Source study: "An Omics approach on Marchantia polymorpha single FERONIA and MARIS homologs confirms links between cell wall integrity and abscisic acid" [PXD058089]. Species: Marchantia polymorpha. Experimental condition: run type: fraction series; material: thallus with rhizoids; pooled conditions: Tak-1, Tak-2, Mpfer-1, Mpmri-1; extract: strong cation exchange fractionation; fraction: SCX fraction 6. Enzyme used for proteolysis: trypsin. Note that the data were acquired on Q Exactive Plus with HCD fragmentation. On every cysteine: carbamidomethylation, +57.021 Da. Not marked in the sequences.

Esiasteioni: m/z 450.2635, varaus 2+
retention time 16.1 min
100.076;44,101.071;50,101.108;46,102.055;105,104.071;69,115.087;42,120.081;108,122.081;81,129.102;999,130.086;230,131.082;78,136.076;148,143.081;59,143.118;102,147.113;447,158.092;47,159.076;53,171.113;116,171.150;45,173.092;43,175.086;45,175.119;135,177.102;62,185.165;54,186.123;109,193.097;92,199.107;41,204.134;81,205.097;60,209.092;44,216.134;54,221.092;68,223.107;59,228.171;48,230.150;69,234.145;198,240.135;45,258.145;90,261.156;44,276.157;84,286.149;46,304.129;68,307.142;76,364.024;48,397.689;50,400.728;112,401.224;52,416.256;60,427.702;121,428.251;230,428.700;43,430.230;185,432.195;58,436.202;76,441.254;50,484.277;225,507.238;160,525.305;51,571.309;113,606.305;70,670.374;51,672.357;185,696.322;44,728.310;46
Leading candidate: VKLEPEGK
Match confidence: 95%
Other possibilities: n/a
Elemental formula: C40H70N10O13 | Error: +0.1 ppm | Intensity explained: 39% | Residues the ladder does not order: L3-E4, P5-E6
Peak labels:
y1-H2O	129.102
y1	147.113
y1-NH3	130.086
y6	672.357
y4	430.230
y7(2+)	400.728
y2-H2O	186.123
immonium E	102.055
y2	204.134
precursor-H2O(2+)	441.254
b2	228.171
immonium K	101.108